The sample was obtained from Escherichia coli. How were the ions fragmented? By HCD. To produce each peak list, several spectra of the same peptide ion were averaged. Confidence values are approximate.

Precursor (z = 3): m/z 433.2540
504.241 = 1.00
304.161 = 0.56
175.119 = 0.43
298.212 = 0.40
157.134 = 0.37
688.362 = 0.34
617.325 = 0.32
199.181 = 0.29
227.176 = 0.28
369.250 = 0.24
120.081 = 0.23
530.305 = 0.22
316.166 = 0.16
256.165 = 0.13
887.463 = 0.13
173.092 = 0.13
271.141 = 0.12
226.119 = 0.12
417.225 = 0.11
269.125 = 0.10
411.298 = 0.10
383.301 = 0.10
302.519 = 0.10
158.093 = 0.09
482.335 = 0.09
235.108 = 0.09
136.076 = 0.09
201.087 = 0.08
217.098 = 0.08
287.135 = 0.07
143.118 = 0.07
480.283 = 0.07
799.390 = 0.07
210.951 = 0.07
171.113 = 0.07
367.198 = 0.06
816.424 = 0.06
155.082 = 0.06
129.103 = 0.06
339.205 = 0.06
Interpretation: ILAIAQAIAEER - 99%
Modified residues: none
Elemental formula: C57H100N16O18
Theoretical neutral mass: 1296.7402 Da
Cleavages seen: 9 of 11
Protein: Phosphoglucomutase (pgm, P36938)
Protein positions: 61-72
Taxon: Escherichia coli
Residues the ladder does not order: A9-E10
Explained peaks: y4 = 504.241 | y2 = 304.161 | y1 = 175.119 | b3 = 298.212 | y6 = 688.362 | y5 = 617.325 | a2 = 199.181 | b2 = 227.176 | LAIA internal = 369.250 | AIA internal = 256.165 | y8 = 887.463 | AE-CO internal = 173.092 | AQA internal = 271.141 | b4 = 411.298 | a4 = 383.301 | y1-NH3 = 158.093 | b5 = 482.335 | AE internal = 201.087 | y2-NH3 = 287.135 | y7-NH3 = 799.390 | y7 = 816.424